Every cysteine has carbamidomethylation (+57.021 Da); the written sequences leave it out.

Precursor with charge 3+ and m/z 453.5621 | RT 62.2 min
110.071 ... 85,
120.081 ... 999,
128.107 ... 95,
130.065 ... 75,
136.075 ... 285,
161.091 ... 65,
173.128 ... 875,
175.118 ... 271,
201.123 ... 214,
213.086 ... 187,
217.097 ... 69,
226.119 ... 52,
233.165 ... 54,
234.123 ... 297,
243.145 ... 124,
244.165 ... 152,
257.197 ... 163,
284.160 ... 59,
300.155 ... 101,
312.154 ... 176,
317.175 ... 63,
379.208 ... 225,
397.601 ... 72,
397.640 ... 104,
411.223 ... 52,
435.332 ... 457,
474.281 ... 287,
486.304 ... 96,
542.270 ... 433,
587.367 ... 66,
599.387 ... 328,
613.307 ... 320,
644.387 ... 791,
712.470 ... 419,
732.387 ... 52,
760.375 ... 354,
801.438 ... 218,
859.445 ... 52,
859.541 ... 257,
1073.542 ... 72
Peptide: TSPDVVFAYGFR
ID confidence: near certain, 99%
Formula: C64H91N15O18
Calculated mass: 1357.6667 Da
Intensity explained: 36%
Bonds covered: 7 of 11
Measured neutral mass: 1357.664 Da
Explained peaks:
- 120.081: Imm-F
- 136.075: Imm-Y
- 161.091: a2
- 175.118: y1
- 312.154: int. PDV
- 379.208: y3
- 411.223: int. PDVV
- 542.270: y4
- 613.307: y5
- 760.375: y6
- 859.445: y7
- 1073.542: y9
Probable co-eluting peptide: SIADIFLINKPK/3 at m/z 453.61, with b2 201.123, y2 244.165, y4 486.304, y5 599.387, y6 712.470, y7 859.541

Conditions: Sample from Schistosoma mansoni. Sample conditions: material: esophageal fragment of adult worm; time: adult, 45 days after mouse infection. Proteins were subjected to digestion with trypsin. Spectra were acquired on Q Exactive HF.